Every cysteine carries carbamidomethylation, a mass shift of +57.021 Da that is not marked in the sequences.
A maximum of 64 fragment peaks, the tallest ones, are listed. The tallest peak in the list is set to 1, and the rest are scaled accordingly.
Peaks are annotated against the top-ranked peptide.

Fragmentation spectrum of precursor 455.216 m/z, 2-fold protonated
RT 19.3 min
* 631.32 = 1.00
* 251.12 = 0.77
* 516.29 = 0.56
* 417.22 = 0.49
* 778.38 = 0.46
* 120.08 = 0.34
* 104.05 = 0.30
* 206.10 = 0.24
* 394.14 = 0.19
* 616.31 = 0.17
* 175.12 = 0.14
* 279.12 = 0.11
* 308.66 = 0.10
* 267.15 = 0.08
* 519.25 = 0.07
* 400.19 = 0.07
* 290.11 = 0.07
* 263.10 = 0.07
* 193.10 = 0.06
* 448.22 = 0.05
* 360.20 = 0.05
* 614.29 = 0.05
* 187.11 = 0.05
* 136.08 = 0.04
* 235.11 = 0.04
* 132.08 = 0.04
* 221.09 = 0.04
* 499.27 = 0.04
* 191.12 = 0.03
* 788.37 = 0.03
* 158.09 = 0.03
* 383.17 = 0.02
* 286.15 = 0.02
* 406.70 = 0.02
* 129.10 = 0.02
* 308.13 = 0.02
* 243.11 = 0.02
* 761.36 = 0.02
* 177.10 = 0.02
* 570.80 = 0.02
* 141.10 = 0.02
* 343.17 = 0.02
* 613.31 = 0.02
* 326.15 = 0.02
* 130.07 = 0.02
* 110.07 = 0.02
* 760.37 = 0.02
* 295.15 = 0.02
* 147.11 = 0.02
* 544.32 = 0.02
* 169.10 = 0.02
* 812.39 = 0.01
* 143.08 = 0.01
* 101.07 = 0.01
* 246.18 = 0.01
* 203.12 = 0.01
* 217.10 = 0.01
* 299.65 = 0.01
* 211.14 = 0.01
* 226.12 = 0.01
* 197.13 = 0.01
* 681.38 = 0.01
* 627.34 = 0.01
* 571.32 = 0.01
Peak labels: y1 +R (175.12), y3 +GQ (360.20), y4 +G (417.22), y5 +V (516.29), y6 +D (631.32), y7 +F (778.38), b2 +MF (279.12), b3 +D (394.14), y1-NH3 (158.09), y2-NH3 (286.15), y3-NH3 (343.17), y4-NH3 (400.19), y5-NH3 (499.27), y6-H2O (613.31), y6-NH3 (614.29), y7-H2O (760.37), y7-NH3 (761.36), a2 (251.12), internal FD-CO (235.11), internal GGQ (243.11), internal FD (263.10), immonium Q (101.07), immonium M (104.05), immonium F (120.08)
Peptide matches:
- MFDVGGQR, probability 0.99
Elemental formula: C38H60N12O12S | Theoretical neutral mass: 908.4174 Da | Share of listed intensity explained: 77% | Cleavages seen: 6 of 7 | Observed mass: 908.417 Da

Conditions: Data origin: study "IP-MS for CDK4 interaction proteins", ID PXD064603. Sample source (organism): Homo sapiens. The sample: strain: HEK-293T; material: cells; genotype: Flag empty vector; treatment: anti-Flag immunoprecipitation; time: 48 h after transfection; extract: Flag M2-agarose pull-down, SDS-PAGE. Digestion protease: trypsin. Mass spectrometer Orbitrap Fusion Lumos, fragmentation HCD.